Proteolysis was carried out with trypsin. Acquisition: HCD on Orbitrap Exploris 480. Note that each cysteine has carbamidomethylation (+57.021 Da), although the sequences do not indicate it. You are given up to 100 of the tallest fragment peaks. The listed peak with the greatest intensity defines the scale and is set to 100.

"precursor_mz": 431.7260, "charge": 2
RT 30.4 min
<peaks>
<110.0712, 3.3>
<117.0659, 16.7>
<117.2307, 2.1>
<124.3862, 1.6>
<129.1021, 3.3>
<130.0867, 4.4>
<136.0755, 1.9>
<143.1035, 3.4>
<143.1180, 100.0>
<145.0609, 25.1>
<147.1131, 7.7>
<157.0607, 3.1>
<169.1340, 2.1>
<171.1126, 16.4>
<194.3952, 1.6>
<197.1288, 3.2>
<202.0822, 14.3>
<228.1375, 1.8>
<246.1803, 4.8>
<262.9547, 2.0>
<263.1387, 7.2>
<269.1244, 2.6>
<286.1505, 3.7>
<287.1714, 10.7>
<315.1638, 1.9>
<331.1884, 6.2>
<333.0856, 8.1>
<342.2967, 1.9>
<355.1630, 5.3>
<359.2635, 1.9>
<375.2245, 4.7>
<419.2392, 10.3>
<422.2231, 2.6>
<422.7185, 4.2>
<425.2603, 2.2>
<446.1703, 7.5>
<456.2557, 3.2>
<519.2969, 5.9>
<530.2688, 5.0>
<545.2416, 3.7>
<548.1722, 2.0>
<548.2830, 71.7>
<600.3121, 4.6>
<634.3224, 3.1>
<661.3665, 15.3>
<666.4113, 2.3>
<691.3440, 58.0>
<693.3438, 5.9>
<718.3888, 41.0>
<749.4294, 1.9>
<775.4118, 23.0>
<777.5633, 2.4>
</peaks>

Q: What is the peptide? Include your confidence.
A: SGGIERPF
Confidence: confident, 99%

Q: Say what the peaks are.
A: 263.1387 is y2; 419.2392 is y3; 548.2830 is y4; 661.3665 is y5; 331.1884 is y5++; 718.3888 is y6; 775.4118 is y7; 145.0609 is b2; 202.0822 is b3; 315.1638 is b4; 600.3121 is b6; 530.2688 is y4-H2O; 117.0659 is a2; 287.1714 is a4; 422.7185 is precursor-H2O++; 143.1180 is int GI-CO; 171.1126 is int GI; 286.1505 is int ER; 456.2557 is int GIER

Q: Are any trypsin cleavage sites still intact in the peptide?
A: No missed sites.